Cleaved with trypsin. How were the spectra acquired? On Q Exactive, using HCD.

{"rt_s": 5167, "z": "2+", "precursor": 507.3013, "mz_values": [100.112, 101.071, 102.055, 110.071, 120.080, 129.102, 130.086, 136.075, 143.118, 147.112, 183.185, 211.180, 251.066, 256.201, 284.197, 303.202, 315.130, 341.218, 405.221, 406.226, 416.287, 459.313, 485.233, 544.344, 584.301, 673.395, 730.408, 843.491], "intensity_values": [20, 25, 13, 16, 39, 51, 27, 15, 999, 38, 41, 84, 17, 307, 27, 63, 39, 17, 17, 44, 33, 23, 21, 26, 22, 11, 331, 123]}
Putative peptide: [+57.0215]-IIGEQLGVK - 90%
Mods: carbamidomethylation on the N-terminus | Chemical formula: C45H80N12O14 | Precursor error: -3.6 ppm | Share of listed intensity explained: 85% | Bonds covered: 7 of 8 | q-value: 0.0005 | Neutral mass: 1012.588 Da
Assignments:
101.071 imm Q
102.055 imm E
129.102 y1-H2O
130.086 y1-NH3
143.118 a1
147.112 y1
256.201 a2
284.197 b2
303.202 y3
315.130 int(GEQ)
341.218 b3
416.287 y4
544.344 y5
730.408 y7
843.491 y8